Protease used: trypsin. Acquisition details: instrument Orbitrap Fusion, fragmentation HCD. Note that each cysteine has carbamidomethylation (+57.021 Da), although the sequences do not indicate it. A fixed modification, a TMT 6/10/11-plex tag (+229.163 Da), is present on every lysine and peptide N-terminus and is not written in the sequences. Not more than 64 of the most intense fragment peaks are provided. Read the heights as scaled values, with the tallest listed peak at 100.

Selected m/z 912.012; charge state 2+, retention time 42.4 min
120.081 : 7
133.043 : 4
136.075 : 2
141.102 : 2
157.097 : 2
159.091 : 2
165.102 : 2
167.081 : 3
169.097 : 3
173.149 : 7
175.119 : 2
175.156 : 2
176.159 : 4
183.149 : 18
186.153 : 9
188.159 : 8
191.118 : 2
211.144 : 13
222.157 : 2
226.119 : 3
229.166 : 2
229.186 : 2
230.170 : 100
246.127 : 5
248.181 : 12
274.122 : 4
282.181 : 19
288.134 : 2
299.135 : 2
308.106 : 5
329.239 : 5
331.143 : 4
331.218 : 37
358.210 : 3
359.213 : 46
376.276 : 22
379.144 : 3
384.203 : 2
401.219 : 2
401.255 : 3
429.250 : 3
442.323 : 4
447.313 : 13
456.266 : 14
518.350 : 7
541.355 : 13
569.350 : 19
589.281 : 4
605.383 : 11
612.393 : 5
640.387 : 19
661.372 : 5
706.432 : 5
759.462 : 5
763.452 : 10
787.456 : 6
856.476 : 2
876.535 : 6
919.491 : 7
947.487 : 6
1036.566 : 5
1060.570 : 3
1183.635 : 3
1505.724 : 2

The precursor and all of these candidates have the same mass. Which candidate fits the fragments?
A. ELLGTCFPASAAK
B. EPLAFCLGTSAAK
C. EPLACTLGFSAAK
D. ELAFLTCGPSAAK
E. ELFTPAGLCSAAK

B = EPLAFCLGTSAAK.

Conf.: near certain
Marked peaks: 376.276 y1 +K | 447.313 y2 +A | 518.350 y3 +A | 605.383 y4 +S | 706.432 y5 +T | 763.452 y6 +G | 876.535 y7 +L | 1036.566 y8 +C | 1183.635 y9 +F | 359.213 b1 +E | 456.266 b2 +P | 569.350 b3 +L | 640.387 b4 +A | 787.456 b5 +F | 947.487 b6 +C | 1060.570 b7 +L | 331.218 a1 | 541.355 a3 | 612.393 a4 | 759.462 a5 | 919.491 a6 | 183.149 int(PL-CO) | 211.144 int(PL) | 246.127 int(CL-CO) | 274.122 int(CL) | 282.181 int(PLA) | 308.106 int(FC) | 331.143 int(CLG) | 379.144 int(AFC) | 429.250 int(PLAF) | 589.281 int(PLAFC) | 120.081 imm(F) | 133.043 imm(C(cam)) | 230.170 intact tag